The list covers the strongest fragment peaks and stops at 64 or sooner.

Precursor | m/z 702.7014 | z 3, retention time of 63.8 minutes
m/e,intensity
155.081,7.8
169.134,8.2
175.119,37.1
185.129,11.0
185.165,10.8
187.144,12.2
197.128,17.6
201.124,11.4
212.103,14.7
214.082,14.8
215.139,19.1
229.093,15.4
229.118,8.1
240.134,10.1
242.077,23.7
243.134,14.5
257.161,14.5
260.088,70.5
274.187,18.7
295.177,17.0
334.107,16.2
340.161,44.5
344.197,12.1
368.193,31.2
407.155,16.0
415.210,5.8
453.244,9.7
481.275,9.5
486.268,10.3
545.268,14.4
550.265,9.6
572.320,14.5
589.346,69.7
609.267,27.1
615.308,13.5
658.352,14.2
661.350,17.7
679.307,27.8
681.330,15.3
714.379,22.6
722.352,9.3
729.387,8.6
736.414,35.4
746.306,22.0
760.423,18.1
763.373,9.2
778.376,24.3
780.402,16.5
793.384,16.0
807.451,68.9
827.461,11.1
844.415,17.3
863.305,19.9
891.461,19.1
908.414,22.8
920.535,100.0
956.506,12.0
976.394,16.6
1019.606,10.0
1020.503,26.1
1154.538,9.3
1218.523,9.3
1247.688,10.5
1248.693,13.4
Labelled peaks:
* 175.119 = y1
* 589.346 = y5
* 295.177 = y5(2+)
* 736.414 = y6
* 807.451 = y7
* 920.535 = y8
* 1019.606 = y9
* 1247.688 = y11
* 260.088 = b2
* 407.155 = b3
* 746.306 = b6
* 572.320 = y5-NH3
* 242.077 = b2-H2O
* 340.161 = int. PNQ
* 453.244 = int. PNQI
* 681.330 = int. PNQINN
* 1248.693 = y11 M+1
Rank 1: (+57.02)-SDFPNQINNVLAFPGIFR
Posterior probability: 75%

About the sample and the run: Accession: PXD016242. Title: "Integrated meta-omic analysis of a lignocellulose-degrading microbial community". A cellulose-degrading, methane-producing microbial consortium (SEM1b) enriched from a biogas reactor was grown on spruce cellulose and sampled over its life cycle at eight time points in triplicate flasks. Metaproteomics, with metatranscriptomics and metabolomics, was used to estimate absolute protein and RNA levels and protein-to-RNA ratios per population over time. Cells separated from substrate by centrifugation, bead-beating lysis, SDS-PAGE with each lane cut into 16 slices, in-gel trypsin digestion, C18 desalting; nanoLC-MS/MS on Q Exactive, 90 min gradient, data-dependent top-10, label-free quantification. The sample: organism: SEM1b microbial consortium (Ruminiclostridium thermocellum, Coprothermobacter proteolyticus, Methanothermobacter thermautotrophicus and others); material: cells from culture; medium: spruce cellulose medium; time: 38 h. Peptides were generated by digestion with trypsin. Setup: Q Exactive, HCD.